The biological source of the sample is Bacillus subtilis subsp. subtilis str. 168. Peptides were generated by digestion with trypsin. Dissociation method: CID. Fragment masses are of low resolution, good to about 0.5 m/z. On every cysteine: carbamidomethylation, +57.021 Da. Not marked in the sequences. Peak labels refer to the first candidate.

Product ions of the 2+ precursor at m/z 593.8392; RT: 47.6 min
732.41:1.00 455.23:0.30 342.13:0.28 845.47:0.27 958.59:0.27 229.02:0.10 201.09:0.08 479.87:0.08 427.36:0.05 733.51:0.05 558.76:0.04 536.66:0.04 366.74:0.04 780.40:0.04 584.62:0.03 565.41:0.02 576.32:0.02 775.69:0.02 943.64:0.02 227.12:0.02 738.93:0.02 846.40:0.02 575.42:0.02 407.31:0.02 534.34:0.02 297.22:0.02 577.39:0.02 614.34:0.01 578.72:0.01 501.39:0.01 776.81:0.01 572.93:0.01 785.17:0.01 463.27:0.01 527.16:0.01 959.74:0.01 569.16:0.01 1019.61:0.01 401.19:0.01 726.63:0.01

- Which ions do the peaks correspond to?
  732.41 (y6) | 366.74 (y6^2) | 845.47 (y7 +L) | 958.59 (y8 +L) | 479.87 (y8^2) | 536.66 (y9^2 +I) | 229.02 (b2 +DI) | 342.13 (b3 +L) | 455.23 (b4 +L) | 780.40 (b7 +PVE) | 943.64 (b8 +Y) | 201.09 (a2) | 427.36 (a4) | 733.51 (y6 M+1) | 846.40 (y7 M+1) | 959.74 (y8 M+1)

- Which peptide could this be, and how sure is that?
  DILLPVEYPK
Confidence: confident
Also possible: none